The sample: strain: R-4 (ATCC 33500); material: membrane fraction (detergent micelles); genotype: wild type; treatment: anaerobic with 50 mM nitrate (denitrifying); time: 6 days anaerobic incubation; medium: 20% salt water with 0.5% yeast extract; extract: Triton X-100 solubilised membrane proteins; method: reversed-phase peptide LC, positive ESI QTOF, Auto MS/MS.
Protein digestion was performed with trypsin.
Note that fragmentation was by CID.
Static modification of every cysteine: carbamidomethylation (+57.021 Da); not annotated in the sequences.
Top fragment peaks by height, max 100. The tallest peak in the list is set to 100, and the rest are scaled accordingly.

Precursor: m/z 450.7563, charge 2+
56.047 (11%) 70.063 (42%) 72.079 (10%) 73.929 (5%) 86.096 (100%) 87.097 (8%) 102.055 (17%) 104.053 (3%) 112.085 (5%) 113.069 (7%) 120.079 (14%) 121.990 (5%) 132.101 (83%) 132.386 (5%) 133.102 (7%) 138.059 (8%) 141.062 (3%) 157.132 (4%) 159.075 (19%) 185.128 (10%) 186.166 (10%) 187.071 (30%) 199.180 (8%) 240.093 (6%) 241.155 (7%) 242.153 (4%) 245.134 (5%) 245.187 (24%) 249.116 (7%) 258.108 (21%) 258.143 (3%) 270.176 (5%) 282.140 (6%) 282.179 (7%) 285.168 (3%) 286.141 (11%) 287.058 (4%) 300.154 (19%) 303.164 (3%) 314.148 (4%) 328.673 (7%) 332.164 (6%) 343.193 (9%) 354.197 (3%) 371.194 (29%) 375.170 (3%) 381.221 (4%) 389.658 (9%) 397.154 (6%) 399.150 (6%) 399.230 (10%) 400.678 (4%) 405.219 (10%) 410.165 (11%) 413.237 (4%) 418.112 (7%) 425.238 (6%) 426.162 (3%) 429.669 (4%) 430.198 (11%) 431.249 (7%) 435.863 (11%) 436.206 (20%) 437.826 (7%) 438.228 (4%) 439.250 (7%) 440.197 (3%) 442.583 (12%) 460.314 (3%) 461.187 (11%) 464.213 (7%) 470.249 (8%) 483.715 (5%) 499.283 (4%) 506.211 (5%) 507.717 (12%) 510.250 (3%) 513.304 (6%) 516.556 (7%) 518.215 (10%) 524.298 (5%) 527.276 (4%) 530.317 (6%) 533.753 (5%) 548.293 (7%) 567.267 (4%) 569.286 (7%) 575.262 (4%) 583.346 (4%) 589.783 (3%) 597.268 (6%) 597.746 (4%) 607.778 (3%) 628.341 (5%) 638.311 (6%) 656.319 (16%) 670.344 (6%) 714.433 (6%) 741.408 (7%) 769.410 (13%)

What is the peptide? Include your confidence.
1. GEALVGELI [0.99]

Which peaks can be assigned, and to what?
72.079: V immonium, 86.096: L/I immonium, 102.055: E immonium, 132.101: y1, 133.102: y1+i, 159.075: a2, 187.071: b2, 245.187: y2, 258.108: b3, 286.141: internal VGE, 300.154: internal GEL, 371.194: b4, 413.237: y4-H2O, 431.249: y4, 499.283: a6, 527.276: b6, 530.317: y5, 638.311: b7-H2O, 656.319: b7, 714.433: y7, 741.408: a8, 769.410: b8

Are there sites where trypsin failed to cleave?
It has none.

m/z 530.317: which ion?
Ion: y5. m/z: 530.317. Corresponds to the last 5 residues (VGELI), charge 1+.

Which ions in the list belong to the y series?
y1, y2, y4, y5 and y7.